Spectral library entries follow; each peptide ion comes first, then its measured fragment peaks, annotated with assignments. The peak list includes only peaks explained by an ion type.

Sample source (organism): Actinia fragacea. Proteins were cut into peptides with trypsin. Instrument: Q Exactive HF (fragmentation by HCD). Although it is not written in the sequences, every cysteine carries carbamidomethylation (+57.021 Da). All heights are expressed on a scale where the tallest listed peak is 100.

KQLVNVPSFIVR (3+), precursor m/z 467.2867
[101.071, 14] immonium Q
[120.081, 91] b2-H2O^2
[175.119, 55] y1
[257.162, 10] b2
[359.716, 41] y6^2
[370.245, 14] b3
[387.271, 14] y3
[469.314, 20] b4
[507.293, 15] b9^2
[534.341, 33] y4
[566.330, 37] b5-NH3
[583.357, 44] b5
[621.372, 70] y5
[682.423, 17] b6
[700.411, 28] y6-H2O
[718.431, 100] y6
Assignment confidence: very high

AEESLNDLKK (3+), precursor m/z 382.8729
[102.056, 81] immonium E
[129.103, 100] y1-H2O
[130.087, 35] y1-NH3
[147.113, 49] y1
[173.093, 98] a2
[201.087, 40] b2
[275.208, 25] y2
[343.162, 11] LND internal
[388.292, 15] y3
[409.243, 11] y7^2
[464.759, 12] y8-H2O^2
[503.316, 11] y4
[600.335, 13] y5-NH3
[617.362, 27] y5
[730.445, 9] y6
[817.480, 11] y7
Assignment confidence: very high

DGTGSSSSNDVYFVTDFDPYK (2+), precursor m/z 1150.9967
[136.076, 12] immonium Y
[147.113, 20] y1
[233.129, 12] PY-CO internal
[261.123, 13] PY internal
[310.175, 14] y2
[313.115, 15] b4-H2O
[400.147, 25] b5-H2O
[407.228, 100] y3
[487.179, 19] b6-H2O
[522.255, 29] y4
[669.326, 48] y5
[784.350, 18] y6
[885.397, 85] y7
[908.318, 18] b10
[984.465, 62] y8
[1007.388, 13] b11
[1131.534, 93] y9
[1294.601, 95] y10
[1393.670, 19] y11
[1394.678, 22] y11 13C
[1508.692, 23] y12
[1622.726, 21] y13
[1709.761, 23] y14
[1710.763, 31] y14 13C
[1883.827, 17] y16
Assignment confidence: very high

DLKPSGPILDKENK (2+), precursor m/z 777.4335
[129.103, 100] y1-H2O
[130.087, 3] y1-NH3
[147.113, 6] y1
[201.124, 10] a2
[229.119, 3] b2
[261.156, 6] y2
[313.188, 3] KPS internal
[357.214, 3] b3
[518.293, 5] y4
[599.327, 9] y11^2
[663.375, 11] y12^2
[719.914, 4] y13^2
[746.401, 3] y6
[768.916, 5] parent-NH3^2
[808.454, 4] b8
[956.537, 4] y8
[1013.562, 4] y9
[1036.564, 3] b10
[1100.591, 4] y10
[1179.630, 5] y11-H2O
[1180.620, 5] y11-NH3
[1197.647, 64] y11
Assignment confidence: very high

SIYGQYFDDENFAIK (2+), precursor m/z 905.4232
[101.072, 23] immonium Q
[102.055, 13] immonium E
[120.081, 33] immonium F
[129.103, 23] y1-H2O
[130.086, 11] y1-NH3
[136.076, 100] immonium Y
[147.113, 26] y1
[173.129, 56] a2
[186.088, 11] GQ internal
[201.124, 32] b2
[221.093, 9] YG internal
[244.093, 8] EN internal
[260.197, 7] y2
[292.130, 8] QY internal
[331.235, 10] y3
[349.151, 35] YGQ internal
[364.188, 9] b3
[478.302, 11] y4
[592.343, 8] y5
[622.286, 7] y10-H2O^2
[631.290, 6] y10^2
[686.311, 8] y11-H2O^2
[721.388, 10] y6
[836.411, 11] y7
[951.441, 29] y8
[1098.513, 43] y9
[1261.571, 40] y10
[1389.620, 6] y11
[1446.647, 16] y12
[1609.695, 6] y13
Assignment confidence: very high